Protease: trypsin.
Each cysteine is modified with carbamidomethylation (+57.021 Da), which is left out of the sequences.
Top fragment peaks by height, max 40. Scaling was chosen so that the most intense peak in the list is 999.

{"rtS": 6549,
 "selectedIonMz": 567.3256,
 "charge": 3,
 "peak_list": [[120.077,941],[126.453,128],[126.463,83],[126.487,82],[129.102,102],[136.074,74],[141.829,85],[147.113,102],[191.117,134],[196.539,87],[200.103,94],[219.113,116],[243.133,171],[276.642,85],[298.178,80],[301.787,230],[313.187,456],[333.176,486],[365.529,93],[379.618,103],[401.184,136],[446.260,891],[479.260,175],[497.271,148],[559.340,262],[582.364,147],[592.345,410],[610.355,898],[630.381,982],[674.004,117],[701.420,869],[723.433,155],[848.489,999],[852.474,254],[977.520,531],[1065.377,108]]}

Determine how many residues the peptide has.
It contains 16 residues.

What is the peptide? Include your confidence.
QALPSLLEFAAILGEK
Probability: 0.99
Next best: -

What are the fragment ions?
m/z 848.489: y8
m/z 630.381: y6
m/z 610.355: b6
m/z 446.260: y4
m/z 701.420: y7
m/z 977.520: y9
m/z 333.176: y3
m/z 313.187: b3
m/z 592.345: b6-18
m/z 559.340: y5
m/z 852.474: b8
m/z 479.260: b5-18
m/z 243.133: internal LE
m/z 723.433: b7
m/z 497.271: b5
m/z 582.364: a6
m/z 191.117: internal FA-28
m/z 219.113: internal FA
m/z 129.102: y1-18
m/z 147.113: y1
m/z 200.103: b2
m/z 298.178: internal LPS

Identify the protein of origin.
Dopey N-terminal domain-containing protein (SMACR_00389, A0A8S8ZNZ1), residues 1386 to 1401.